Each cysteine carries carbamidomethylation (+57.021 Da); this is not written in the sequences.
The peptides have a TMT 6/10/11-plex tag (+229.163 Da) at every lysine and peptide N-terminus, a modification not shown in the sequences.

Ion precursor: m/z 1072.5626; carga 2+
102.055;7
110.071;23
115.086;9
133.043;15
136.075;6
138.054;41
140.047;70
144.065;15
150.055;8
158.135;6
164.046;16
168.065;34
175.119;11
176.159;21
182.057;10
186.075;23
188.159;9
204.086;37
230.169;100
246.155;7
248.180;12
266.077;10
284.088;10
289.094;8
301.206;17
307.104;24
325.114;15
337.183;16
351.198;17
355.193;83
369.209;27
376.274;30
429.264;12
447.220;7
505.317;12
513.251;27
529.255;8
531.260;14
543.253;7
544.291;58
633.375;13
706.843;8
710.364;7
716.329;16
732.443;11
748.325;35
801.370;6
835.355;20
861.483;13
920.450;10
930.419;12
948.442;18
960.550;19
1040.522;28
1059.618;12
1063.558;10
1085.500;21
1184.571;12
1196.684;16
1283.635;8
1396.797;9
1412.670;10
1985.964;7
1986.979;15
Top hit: GCWDSIHVVEVQEK (high, 99%)
PTMs: only the fixed ones | Molecular formula: C89[13C]8H152N22[15N]2O28S | Calculated monoisotopic mass: 2143.1138 Da | Error: -1.5 ppm | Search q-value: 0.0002 | Neutral mass: 2143.111 Da
Fragment matches:
102.055;7 "immonium E"
110.071;23 "immonium H"
115.086;9 "unassigned"
133.043;15 "immonium C(cam)"
136.075;6 "unassigned"
138.054;41 "unassigned"
140.047;70 "unassigned"
144.065;15 "unassigned"
150.055;8 "unassigned"
158.135;6 "unassigned"
164.046;16 "unassigned"
168.065;34 "unassigned"
175.119;11 "unassigned"
176.159;21 "unassigned"
182.057;10 "unassigned"
186.075;23 "unassigned"
188.159;9 "unassigned"
204.086;37 "unassigned"
230.169;100 "whole tag"
246.155;7 "unassigned"
248.180;12 "unassigned"
266.077;10 "unassigned"
284.088;10 "unassigned"
289.094;8 "unassigned"
301.206;17 "unassigned"
307.104;24 "unassigned"
325.114;15 "unassigned"
337.183;16 "unassigned"
351.198;17 "unassigned"
355.193;83 "unassigned"
369.209;27 "unassigned"
376.274;30 "y(1)"
429.264;12 "unassigned"
447.220;7 "b(2)"
505.317;12 "y(2)"
513.251;27 "unassigned"
529.255;8 "unassigned"
531.260;14 "unassigned"
543.253;7 "b(7)++"
544.291;58 "unassigned"
633.375;13 "y(3)"
706.843;8 "b(10)++"
710.364;7 "unassigned"
716.329;16 "unassigned"
732.443;11 "y(4)"
748.325;35 "b(4)"
801.370;6 "unassigned"
835.355;20 "b(5)"
861.483;13 "y(5)"
920.450;10 "a(6)"
930.419;12 "unassigned"
948.442;18 "b(6)"
960.550;19 "y(6)"
1040.522;28 "unassigned"
1059.618;12 "y(7)"
1063.558;10 "precursor-H2O++"
1085.500;21 "b(7)"
1184.571;12 "b(8)"
1196.684;16 "y(8)"
1283.635;8 "b(9)"
1396.797;9 "y(10)"
1412.670;10 "b(10)"
1985.964;7 "unassigned"
1986.979;15 "unassigned"

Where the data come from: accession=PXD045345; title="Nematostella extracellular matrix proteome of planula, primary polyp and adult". Sample source (organism): Nematostella vectensis. The peptides come from proteins digested with trypsin. Recorded on Q Exactive.